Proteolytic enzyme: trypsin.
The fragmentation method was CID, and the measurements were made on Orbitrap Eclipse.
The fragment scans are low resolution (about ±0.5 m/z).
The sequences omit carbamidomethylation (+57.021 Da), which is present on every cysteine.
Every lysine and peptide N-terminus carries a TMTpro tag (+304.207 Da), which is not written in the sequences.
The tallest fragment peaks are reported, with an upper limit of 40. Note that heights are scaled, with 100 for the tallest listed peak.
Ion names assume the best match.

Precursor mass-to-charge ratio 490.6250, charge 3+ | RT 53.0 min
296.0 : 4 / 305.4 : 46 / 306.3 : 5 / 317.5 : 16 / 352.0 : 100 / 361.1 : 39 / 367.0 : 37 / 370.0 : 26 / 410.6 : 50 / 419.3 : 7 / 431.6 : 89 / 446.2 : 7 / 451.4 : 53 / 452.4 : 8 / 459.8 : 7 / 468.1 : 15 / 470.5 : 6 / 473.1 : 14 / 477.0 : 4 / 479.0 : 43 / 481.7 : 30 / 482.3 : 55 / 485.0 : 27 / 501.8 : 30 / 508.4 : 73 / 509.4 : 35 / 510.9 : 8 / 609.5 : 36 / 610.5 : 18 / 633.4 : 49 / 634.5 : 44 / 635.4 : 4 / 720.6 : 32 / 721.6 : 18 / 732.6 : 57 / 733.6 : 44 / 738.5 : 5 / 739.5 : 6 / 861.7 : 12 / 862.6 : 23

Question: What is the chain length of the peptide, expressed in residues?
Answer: It contains 8 residues.

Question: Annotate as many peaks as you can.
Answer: 451.4 (y1 +K) | 508.4 (y2 +G) | 609.5 (y3 +T) | 305.4 (y3 2+) | 738.5 (y4 +E) | 370.0 (y4 2+) | 419.3 (y5 2+ +V) | 633.4 (b3 +AWA) | 732.6 (b4 +V) | 367.0 (b4 2+) | 431.6 (b5 2+ +E) | 481.7 (b6 2+ +T) | 473.1 (b6-H2O 2+) | 485.0 (p-H2O 3+) | 452.4 (y1 isotope) | 610.5 (y3 isotope)

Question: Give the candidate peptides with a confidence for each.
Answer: AWAVETGK
How sure: 99%

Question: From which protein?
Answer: Interferon regulatory factor 6 (IRF6, O14896), residues 59 to 66.

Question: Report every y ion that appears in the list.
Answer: y1, y2, y3, y4 and y5.

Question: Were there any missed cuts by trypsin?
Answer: None present.

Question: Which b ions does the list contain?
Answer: b3, b4, b5 and b6.